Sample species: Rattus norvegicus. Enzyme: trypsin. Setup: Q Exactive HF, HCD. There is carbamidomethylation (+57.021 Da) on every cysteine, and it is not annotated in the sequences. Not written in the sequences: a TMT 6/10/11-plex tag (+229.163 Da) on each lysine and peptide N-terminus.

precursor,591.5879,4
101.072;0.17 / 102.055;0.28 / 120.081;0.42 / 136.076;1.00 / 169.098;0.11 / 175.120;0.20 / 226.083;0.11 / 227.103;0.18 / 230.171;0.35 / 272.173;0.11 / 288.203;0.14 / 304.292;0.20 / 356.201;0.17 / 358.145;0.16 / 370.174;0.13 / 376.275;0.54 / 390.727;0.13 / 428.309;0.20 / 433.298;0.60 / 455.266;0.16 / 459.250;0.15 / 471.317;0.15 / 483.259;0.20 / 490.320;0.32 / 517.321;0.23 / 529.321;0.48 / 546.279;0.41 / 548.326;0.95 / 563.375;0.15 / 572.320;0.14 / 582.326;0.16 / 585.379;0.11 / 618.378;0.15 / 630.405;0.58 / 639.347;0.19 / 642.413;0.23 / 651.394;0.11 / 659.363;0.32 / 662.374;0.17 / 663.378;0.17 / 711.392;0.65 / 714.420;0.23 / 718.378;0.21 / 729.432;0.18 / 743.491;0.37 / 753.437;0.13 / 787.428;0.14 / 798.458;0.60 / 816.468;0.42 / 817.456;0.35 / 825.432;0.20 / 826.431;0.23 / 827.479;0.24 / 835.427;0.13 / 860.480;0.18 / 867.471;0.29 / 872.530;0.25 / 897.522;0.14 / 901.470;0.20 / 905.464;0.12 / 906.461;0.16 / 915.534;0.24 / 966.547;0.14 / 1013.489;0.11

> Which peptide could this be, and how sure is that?
ELGLSSVPASGGLVGVYN[+0.9840]GK
Chance of being right: 99%

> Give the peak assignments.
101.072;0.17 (n/a) / 102.055;0.28 (E immonium) / 120.081;0.42 (n/a) / 136.076;1.00 (Y immonium) / 169.098;0.11 (n/a) / 175.120;0.20 (n/a) / 226.083;0.11 (n/a) / 227.103;0.18 (n/a) / 230.171;0.35 (intact tag) / 272.173;0.11 (n/a) / 288.203;0.14 (n/a) / 304.292;0.20 (n/a) / 356.201;0.17 (y(4)++) / 358.145;0.16 (n/a) / 370.174;0.13 (internal-PASGG) / 376.275;0.54 (y(1)+) / 390.727;0.13 (n/a) / 428.309;0.20 (n/a) / 433.298;0.60 (y(2)+) / 455.266;0.16 (n/a) / 459.250;0.15 (n/a) / 471.317;0.15 (n/a) / 483.259;0.20 (internal-PASGGL) / 490.320;0.32 (n/a) / 517.321;0.23 (n/a) / 529.321;0.48 (b(3)+) / 546.279;0.41 (n/a) / 548.326;0.95 (y(3)+) / 563.375;0.15 (n/a) / 572.320;0.14 (n/a) / 582.326;0.16 (n/a) / 585.379;0.11 (n/a) / 618.378;0.15 (n/a) / 630.405;0.58 (n/a) / 639.347;0.19 (n/a) / 642.413;0.23 (b(4)+) / 651.394;0.11 (n/a) / 659.363;0.32 (n/a) / 662.374;0.17 (n/a) / 663.378;0.17 (n/a) / 711.392;0.65 (y(4)+) / 714.420;0.23 (n/a) / 718.378;0.21 (n/a) / 729.432;0.18 (b(5)+) / 743.491;0.37 (n/a) / 753.437;0.13 (n/a) / 787.428;0.14 (n/a) / 798.458;0.60 (b(6)-H2O+) / 816.468;0.42 (b(6)+) / 817.456;0.35 (n/a) / 825.432;0.20 (n/a) / 826.431;0.23 (n/a) / 827.479;0.24 (n/a) / 835.427;0.13 (n/a) / 860.480;0.18 (n/a) / 867.471;0.29 (y(6)+) / 872.530;0.25 (n/a) / 897.522;0.14 (b(7)-H2O+) / 901.470;0.20 (n/a) / 905.464;0.12 (n/a) / 906.461;0.16 (n/a) / 915.534;0.24 (b(7)+) / 966.547;0.14 (y(7)+) / 1013.489;0.11 (n/a)

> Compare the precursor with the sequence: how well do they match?
Taking 591.5860 as the calculated m/z, the error equals +3.2 ppm.

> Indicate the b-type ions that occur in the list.
b3, b4, b5, b6 and b7.

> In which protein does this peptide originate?
Prenylcysteine oxidase 1 (Pcyox1, Q99ML5), residues 105 to 124.